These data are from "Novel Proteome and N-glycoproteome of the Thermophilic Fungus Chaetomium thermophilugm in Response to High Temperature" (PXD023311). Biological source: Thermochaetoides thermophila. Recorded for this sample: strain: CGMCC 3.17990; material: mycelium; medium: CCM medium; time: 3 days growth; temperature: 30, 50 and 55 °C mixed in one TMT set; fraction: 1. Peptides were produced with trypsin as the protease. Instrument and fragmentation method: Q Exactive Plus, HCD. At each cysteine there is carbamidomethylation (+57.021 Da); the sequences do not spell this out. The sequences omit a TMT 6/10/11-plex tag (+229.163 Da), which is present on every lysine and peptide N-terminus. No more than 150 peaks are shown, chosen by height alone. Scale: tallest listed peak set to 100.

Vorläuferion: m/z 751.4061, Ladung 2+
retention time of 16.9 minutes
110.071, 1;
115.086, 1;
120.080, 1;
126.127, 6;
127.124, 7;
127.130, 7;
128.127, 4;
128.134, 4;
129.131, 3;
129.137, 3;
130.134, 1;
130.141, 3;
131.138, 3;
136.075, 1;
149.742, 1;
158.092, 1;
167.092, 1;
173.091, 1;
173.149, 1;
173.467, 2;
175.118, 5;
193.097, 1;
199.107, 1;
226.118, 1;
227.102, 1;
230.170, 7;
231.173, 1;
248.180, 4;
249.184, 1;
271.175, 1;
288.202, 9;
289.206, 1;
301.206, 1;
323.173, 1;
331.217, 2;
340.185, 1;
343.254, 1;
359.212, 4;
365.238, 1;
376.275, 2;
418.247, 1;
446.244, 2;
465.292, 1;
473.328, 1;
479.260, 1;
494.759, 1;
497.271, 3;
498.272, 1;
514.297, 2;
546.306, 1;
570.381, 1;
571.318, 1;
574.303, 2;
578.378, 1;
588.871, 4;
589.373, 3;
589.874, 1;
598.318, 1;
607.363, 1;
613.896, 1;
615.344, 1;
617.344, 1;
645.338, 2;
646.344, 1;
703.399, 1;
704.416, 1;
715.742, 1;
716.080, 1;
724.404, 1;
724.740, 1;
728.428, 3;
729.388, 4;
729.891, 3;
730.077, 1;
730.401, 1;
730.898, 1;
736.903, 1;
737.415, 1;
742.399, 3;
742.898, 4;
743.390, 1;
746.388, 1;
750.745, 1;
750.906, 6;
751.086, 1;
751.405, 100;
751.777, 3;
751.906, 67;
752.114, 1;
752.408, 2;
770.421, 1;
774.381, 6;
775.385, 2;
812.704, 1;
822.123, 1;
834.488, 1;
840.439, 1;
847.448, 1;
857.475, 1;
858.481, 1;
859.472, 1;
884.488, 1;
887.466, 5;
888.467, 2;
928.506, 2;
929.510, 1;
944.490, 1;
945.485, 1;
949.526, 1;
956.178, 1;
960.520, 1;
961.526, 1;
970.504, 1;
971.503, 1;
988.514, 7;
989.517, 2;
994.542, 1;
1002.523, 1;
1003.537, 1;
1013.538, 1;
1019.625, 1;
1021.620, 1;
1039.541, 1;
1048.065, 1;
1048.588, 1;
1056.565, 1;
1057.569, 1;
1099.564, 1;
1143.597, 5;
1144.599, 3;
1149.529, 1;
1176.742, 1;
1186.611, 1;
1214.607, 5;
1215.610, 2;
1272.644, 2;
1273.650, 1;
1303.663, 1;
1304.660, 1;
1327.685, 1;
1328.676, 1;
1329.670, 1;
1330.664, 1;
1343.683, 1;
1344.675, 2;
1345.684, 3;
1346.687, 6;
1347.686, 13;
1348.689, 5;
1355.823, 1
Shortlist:
#1 ESQAELTPELR (confidence 0.99)
Theoretical neutral mass: 1500.7987 Da
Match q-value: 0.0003
Organism: Chaetomium thermophilum
Measured neutral mass: 1500.798 Da
Labelled peaks: 175.118 = y1, 288.202 = y2, 514.297 = y4, 615.344 = y5, 728.428 = y6, 857.475 = y7, 928.506 = y8, 1056.565 = y9, 1143.597 = y10, 359.212 = b1, 446.244 = b2, 574.303 = b3, 645.338 = b4, 774.381 = b5, 887.466 = b6, 988.514 = b7, 1214.607 = b9, 1327.685 = b10, 158.092 = y1-NH3, 271.175 = y2-NH3, 497.271 = y4-NH3, 598.318 = y5-NH3, 840.439 = y7-NH3, 1039.541 = y9-NH3, 970.504 = b7-H2O, 331.217 = a1, 418.247 = a2, 546.306 = a3, 617.344 = a4, 746.388 = a5, 859.472 = a6, 960.520 = a7, 1186.611 = a9, 742.399 = p-H2O^2+, 742.898 = p-NH3^2+, 751.405 = p^2+, 199.107 = int(TP), 227.102 = int(PE), 340.185 = int(PEL), 230.170 = intact tag, 126.127 = reporter, 127.124 = reporter, 127.130 = reporter, 128.127 = reporter, 128.134 = reporter, 129.131 = reporter, 129.137 = reporter, 130.134 = reporter, 130.141 = reporter, 131.138 = reporter, 231.173 = intact tag isotope, 289.206 = y2 isotope, 498.272 = y4-NH3 isotope, 646.344 = b4 isotope, 751.906 = p^2+ isotope, 752.408 = p^2+ 2nd isotope, 775.385 = b5 isotope, 858.481 = y7 isotope, 888.467 = b6 isotope, 929.510 = y8 isotope, 961.526 = a7 isotope, 971.503 = b7-H2O isotope, 989.517 = b7 isotope, 1057.569 = y9 isotope, 1144.599 = y10 isotope, 1215.610 = b9 isotope